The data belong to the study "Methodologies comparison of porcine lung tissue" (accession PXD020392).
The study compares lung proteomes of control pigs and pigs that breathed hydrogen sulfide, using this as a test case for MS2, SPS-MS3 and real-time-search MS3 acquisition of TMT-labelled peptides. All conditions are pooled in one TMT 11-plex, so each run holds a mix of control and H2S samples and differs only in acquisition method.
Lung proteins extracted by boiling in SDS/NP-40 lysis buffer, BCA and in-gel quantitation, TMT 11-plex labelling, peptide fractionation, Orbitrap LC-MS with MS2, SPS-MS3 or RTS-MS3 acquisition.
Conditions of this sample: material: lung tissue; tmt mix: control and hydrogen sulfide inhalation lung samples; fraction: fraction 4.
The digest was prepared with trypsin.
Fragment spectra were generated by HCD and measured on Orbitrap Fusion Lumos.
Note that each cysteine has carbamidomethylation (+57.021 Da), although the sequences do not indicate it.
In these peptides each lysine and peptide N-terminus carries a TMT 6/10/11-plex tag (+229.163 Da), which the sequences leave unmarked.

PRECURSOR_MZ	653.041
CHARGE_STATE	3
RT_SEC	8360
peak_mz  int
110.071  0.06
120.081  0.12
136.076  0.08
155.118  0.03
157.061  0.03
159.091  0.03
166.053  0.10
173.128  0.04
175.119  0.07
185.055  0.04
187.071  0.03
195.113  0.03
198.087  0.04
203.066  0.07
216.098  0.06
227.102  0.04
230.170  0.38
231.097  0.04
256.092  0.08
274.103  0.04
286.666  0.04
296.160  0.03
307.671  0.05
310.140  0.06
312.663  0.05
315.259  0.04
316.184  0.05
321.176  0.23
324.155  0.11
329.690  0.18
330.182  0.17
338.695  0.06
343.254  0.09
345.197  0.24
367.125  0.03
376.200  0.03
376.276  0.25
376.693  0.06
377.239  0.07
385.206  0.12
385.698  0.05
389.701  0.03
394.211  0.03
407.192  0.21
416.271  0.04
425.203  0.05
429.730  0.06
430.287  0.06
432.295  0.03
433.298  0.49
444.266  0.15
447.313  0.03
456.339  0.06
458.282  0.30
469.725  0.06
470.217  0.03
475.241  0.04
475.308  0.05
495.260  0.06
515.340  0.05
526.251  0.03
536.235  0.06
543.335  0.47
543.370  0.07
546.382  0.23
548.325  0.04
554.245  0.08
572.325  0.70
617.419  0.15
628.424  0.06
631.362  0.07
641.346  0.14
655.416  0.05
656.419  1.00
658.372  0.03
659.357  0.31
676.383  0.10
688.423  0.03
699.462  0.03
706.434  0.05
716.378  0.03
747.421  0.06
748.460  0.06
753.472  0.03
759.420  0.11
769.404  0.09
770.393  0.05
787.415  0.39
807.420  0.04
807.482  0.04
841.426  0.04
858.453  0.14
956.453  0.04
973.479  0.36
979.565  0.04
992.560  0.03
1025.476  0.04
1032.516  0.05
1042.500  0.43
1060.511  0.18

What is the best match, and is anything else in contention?
DVVLPPETEMALGK (0.99)

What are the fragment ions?
ion	m/z
y1	376.28
y2	433.30
y3	546.38
y4	617.42
y5	748.46
b1	345.20
b2	444.27
b3	543.34
b4	656.42
b5	753.47
b7	979.57
a2	416.27
a3	515.34
a4	628.42
internal PPE	324.16
internal PPET	425.20
internal PPETE	554.25
tag ion	230.17

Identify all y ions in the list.
y1, y2, y3, y4 and y5.

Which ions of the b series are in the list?
b1, b2, b3, b4, b5 and b7.

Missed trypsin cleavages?
No.